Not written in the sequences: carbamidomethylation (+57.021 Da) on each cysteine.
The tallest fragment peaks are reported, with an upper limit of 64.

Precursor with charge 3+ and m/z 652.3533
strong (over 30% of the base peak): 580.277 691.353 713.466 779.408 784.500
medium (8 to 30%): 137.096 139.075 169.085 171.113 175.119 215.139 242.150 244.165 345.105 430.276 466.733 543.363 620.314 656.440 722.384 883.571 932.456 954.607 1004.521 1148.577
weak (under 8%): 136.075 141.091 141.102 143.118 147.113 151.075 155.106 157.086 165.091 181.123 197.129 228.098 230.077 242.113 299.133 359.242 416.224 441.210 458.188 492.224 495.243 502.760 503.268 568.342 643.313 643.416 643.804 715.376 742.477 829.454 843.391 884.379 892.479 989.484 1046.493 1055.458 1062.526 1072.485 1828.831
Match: NDDIQGTASVAVAGLLAALR - possible, 50%; or NDDIQGTASVAVAGILAALR - possible, 50%
Leucine and isoleucine cannot be told apart here.
Precursor neutral mass: 1954.038 Da
Explained peaks, taking the likeliest candidate:
m/z 713.47: y(7)
m/z 784.50: y(8)
m/z 543.36: y(5)
m/z 883.57: y(9)
m/z 954.61: y(10)
m/z 430.28: y(4)
m/z 175.12: y(1)
m/z 656.44: y(6)
m/z 345.11: b(3)
m/z 242.15: AVA internal
m/z 359.24: y(3)
m/z 1072.49: b(11)
m/z 884.38: b(9)-H2O
m/z 1055.46: b(11)-NH3
m/z 230.08: b(2)
m/z 458.19: b(4)

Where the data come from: Sample source (organism): Homo sapiens. Sample details: material: lung tissue; clinical group: lung adenocarcinoma tumor; method: nanoLC-MS/MS, Q Exactive Plus, data-dependent, label-free. Fragmentation technique: HCD.